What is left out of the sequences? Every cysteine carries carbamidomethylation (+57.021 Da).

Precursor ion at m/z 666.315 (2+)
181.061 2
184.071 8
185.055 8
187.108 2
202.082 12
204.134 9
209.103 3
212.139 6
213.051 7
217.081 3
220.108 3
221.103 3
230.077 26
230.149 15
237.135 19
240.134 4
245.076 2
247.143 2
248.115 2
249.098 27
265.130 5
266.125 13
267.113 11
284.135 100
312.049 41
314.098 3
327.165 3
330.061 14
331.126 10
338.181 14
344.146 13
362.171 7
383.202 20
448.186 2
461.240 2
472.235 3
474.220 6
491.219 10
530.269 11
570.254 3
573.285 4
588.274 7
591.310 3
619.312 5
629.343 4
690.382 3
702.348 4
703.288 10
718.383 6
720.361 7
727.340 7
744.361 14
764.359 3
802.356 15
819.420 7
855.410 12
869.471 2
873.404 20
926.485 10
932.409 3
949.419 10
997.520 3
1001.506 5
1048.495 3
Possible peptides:
  NDTKEDVFVHQ, probability 99%
Formula: C57H86N16O21; Monoisotopic mass: 1330.6153 Da; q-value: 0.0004; Precursor neutral mass: 1330.615 Da; Order taken from the database: N1-D2, H10-Q11
Peak annotations: y2+ at 284.14, y3+ at 383.20, y4+ at 530.27, y5+ at 629.34, y6+ at 744.36, y7+ at 873.40, y8+ at 1001.51, b2+ at 230.08, b3+ at 331.13, b5+ at 588.27, b6+ at 703.29, b7+ at 802.36, b8+ at 949.42, b9+ at 1048.50, y2-H2O+ at 266.13, y2-NH3+ at 267.11, y6-NH3+ at 727.34, y7-H2O+ at 855.41, b2-NH3+ at 213.05, b3-NH3+ at 314.10, b5-H2O+ at 570.25, b8-NH3+ at 932.41, a2+ at 202.08, internal-TK-H2O at 212.14, internal-DT at 217.08, internal-TK at 230.15, internal-VH at 237.14, internal-ED at 245.08, internal-VF at 247.14, internal-EDV at 344.15, internal-DVF at 362.17, internal-DVFV at 461.24, internal-DTKE at 474.22

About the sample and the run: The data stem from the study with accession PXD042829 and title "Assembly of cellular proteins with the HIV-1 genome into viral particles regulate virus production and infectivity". Sample: Homo sapiens. Conditions of this sample: strain: SupT1; material: virion RNA interactome capture eluate (oligo(dT) capture of purified viral particles). Digestion enzyme: trypsin. Mass spectrometer: Q Exactive. Where isotope peaks gave a fragment's charge, it was converted to its singly charged m/z.